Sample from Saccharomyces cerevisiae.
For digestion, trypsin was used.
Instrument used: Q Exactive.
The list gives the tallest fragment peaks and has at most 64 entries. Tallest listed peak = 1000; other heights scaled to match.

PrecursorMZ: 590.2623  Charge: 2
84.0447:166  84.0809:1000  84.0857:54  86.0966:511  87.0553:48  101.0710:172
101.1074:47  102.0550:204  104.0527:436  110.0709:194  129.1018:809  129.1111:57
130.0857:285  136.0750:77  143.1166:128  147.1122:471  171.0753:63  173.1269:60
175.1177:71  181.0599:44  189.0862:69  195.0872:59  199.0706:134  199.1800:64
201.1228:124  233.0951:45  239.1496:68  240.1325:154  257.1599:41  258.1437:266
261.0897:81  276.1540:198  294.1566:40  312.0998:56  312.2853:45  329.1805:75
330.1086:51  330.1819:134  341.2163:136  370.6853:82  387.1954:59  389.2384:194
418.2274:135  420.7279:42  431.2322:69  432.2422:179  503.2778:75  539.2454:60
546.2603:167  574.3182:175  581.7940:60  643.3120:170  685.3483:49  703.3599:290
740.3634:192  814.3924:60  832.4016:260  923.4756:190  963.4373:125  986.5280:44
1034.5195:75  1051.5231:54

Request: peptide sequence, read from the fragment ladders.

The 2+ precursor ion, m/z 590.2623, has neutral mass 1178.510 Da.

From a start of water plus a proton (19.018), the y ions read from the C-terminal end:
y1 147.1122: +128.0944 = K
y2 276.1540: +129.0418 = E
y3 389.2384: +113.0844 = L/I
y4 503.2778: +114.0394 = N
y5 574.3182: +71.0404 = A
y6 703.3599: +129.0417 = E
y7 832.4016: +129.0417 = E
y8 963.4373: +131.0357 = M
Difference between MH+ and the last y ion: 216.08 = a gap that fits D + T, or E + S (order open)

That gives [216.08 Da]MEEANLEK; these steps do not settle the rest. L = Leu or Ile.

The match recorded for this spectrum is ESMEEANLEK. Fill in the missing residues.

216.08 = ES (calculated 216.075)
The peptide's calculated mass is 1178.513 Da.

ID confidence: 99%
Peak identities: 147.1122 [y1] | 276.1540 [y2] | 389.2384 [y3] | 503.2778 [y4] | 574.3182 [y5] | 703.3599 [y6] | 832.4016 [y7] | 963.4373 [y8] | 129.1018 [y1-H2O] | 130.0857 [y1-NH3] | 258.1437 [y2-H2O] | 685.3483 [y6-H2O] | 814.3924 [y7-H2O] | 199.0706 [b2-H2O] | 330.1086 [b3-H2O] | 102.0550 [a1] | 189.0862 [a2] | 233.0951 [int. ME-CO] | 261.0897 [int. ME] | 84.0447 [Imm-E-H2O] | 84.0809 [Imm-K-NH3] | 86.0966 [Imm-L/I] | 87.0553 [Imm-N] | 101.1074 [Imm-K] | 104.0527 [Imm-M]